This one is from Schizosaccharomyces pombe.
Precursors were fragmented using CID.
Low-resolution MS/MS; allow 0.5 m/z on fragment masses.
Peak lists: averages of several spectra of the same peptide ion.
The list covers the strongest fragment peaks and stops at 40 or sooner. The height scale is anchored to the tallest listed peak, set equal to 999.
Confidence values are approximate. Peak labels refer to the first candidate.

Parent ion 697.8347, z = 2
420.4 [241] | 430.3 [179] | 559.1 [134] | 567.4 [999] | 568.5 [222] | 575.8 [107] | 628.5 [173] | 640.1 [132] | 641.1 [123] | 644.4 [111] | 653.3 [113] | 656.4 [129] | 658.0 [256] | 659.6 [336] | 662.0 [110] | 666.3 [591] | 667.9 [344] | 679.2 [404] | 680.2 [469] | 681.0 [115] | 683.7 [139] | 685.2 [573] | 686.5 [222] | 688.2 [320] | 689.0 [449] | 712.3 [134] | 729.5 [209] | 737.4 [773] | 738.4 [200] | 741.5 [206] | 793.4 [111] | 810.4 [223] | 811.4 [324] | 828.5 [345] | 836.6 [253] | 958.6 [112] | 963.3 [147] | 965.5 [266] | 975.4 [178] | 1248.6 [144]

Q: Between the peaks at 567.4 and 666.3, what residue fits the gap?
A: They sit 98.9 apart, and that matches valine (V) (residue mass 99.1).

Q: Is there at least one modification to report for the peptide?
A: Yes. What should be reported: carbamidomethylation on C10.

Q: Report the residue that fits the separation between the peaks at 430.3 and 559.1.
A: A difference of 128.8 is observed; it matches glutamate (E), residue mass 129.0.

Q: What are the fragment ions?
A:
| m/z | ion |
|---|---|
| 567.4 | y4 |
| 737.4 | y6 |
| 666.3 | y5 |
| 689.0 | precursor-H2O(2+) |
| 828.5 | b8 |
| 811.4 | b8-NH3 |
| 965.5 | y8 |
| 836.6 | y7 |
| 420.4 | y3 |
| 810.4 | b8-H2O |
| 568.5 | y4+i |
| 729.5 | b7 |
| 738.4 | y6+i |
| 430.3 | b4 |
| 975.4 | b9 |
| 1248.6 | b11 |
| 712.3 | b7-NH3 |
| 559.1 | b5 |
| 958.6 | b9-NH3 |

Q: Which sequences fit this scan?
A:
  ADNEEVAVFC[+57.0215]LK: 99%

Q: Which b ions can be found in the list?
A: b4, b5, b7, b8, b9 and b11.

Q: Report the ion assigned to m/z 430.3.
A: That peak, m/z 430.3, is b4: the first 4 residues (ADNE), charge 1+.